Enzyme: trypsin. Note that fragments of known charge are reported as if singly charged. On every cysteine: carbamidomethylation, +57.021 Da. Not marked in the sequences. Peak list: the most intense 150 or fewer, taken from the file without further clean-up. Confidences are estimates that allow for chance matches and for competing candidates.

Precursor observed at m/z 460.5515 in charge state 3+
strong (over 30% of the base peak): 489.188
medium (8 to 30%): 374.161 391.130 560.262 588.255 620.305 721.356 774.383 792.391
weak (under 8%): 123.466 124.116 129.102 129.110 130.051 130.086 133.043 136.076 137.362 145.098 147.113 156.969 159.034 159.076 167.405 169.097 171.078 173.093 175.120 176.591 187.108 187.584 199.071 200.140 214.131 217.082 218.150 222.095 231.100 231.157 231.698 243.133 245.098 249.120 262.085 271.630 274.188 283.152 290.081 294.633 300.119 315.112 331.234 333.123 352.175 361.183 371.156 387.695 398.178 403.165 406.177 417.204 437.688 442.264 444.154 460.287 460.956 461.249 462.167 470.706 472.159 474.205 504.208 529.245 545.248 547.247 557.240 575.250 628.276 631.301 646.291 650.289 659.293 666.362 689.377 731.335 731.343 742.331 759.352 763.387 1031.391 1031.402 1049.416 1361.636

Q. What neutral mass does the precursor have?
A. Result 1378.633 Da; calc: (m/z − 1.00728) × 3.

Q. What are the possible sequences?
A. RGCDVATCEIAK
Reliability: very high, 99%

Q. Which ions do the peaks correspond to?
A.
ion	m/z
y1-H2O	129.102
y1-NH3	130.086
imm C(cam)	133.043
internal AT-CO	145.098
y1	147.113
internal AT	173.093
b3 2+	187.584
y2-H2O	200.140
b2	214.131
y2	218.150
internal EI	243.133
b4 2+	245.098
internal TC	262.085
internal CE	290.081
b5 2+	294.633
internal ATC-H2O	315.112
y3	331.234
internal ATC	333.123
y6-H2O 2+	352.175
y6 2+	361.183
b3	374.161
y7-H2O 2+	387.695
internal TCE	391.130
internal CEI	403.165
y4-H2O	442.264
internal ATCE	462.167
b4-NH3	472.159
internal CEIA	474.205
b4	489.188
a5	560.262
y10-NH3 2+	575.250
b5	588.255
y5	620.305
a6	631.301
b6	659.293
y6	721.356
b7-H2O	742.331
y7-H2O	774.383
y7	792.391
b9-H2O	1031.402
b9	1049.416